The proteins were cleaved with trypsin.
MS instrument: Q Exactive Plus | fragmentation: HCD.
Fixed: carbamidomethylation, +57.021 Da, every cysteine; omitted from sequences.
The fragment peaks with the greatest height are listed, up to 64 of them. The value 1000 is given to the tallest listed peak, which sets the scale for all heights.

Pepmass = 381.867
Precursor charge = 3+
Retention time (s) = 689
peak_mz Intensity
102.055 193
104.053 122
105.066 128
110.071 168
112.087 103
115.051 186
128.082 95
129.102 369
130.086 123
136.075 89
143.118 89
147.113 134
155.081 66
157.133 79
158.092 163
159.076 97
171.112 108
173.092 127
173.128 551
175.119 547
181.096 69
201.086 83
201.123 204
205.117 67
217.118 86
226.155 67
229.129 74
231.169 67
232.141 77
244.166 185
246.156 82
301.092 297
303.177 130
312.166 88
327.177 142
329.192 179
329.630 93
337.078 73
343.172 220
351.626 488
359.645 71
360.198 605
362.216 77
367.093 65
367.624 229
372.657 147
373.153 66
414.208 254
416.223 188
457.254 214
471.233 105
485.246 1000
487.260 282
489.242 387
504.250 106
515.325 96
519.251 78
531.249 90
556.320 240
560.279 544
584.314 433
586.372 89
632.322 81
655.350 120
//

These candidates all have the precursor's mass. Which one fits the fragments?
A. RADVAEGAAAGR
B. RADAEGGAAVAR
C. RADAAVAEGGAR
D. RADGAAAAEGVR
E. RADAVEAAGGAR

C

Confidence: high, 99%
Fragment ions:
y1: 175.12
y2: 246.16
y3: 303.18
y4: 360.20
y5: 489.24
y6: 560.28
b3: 343.17
b4: 414.21
b5: 485.25
b6: 584.31
b7: 655.35
y1-NH3: 158.09
y2-NH3: 229.13
y5-H2O: 471.23
a5: 457.25
a6: 556.32
imm E: 102.06
imm R-NH3: 112.09